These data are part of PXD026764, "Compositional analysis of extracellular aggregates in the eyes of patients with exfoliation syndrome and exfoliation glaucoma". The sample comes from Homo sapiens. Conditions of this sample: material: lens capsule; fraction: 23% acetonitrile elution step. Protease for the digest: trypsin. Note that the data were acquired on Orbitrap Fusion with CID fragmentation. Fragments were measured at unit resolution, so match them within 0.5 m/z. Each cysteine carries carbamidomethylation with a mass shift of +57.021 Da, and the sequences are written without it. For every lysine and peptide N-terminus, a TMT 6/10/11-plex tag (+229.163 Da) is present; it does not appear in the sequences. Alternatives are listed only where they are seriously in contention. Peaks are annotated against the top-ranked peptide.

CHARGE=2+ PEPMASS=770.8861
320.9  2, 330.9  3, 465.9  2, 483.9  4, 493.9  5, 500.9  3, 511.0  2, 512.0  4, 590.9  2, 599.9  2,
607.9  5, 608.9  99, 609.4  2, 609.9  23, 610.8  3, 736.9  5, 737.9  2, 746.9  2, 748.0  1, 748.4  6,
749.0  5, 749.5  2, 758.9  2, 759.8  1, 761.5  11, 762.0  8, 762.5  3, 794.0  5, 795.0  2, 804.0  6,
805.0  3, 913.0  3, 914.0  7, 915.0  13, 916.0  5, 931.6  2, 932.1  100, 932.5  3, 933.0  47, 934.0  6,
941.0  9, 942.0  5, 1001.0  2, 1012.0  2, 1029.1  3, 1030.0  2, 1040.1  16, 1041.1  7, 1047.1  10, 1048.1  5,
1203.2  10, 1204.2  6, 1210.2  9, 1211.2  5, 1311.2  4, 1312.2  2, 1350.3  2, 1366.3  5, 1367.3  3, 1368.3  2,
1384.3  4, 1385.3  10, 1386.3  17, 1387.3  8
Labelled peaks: y3 = 500.9, y4 = 599.9, y6 = 804.0, y7 = 932.1, y8 = 1047.1, y9 = 1210.2, b1 = 330.9, b2 = 493.9, b3 = 608.9, b4 = 736.9, b5 = 794.0, b6 = 941.0, b7 = 1040.1, b8 = 1203.2, b9 = 1366.3, y3-NH3 = 483.9, y7-NH3 = 915.0, y8-H2O = 1029.1, b3-H2O = 590.9, a2 = 465.9, prec-H2O^2 = 761.5, b4 13C = 737.9, b5 13C = 795.0, y6 13C = 805.0, y7-NH3 13C = 916.0, b6 13C = 942.0, b7 13C = 1041.1, y8 13C = 1048.1, b8 13C = 1204.2, y9 13C = 1211.2, b9 13C = 1367.3
Peptide call: TYDQGFVYYR (confidence 0.99)
Formula: C70[13C]4H102N15[15N]O20; Calculated mass: 1539.7561 Da; Precursor mass error: +1.0 ppm; Matched intensity: 65%; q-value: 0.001; Protein: Lysyl oxidase homolog 1 (LOXL1, Q08397); Protein positions: 197-206; Organism: Homo sapiens; Residues the ladder does not order: none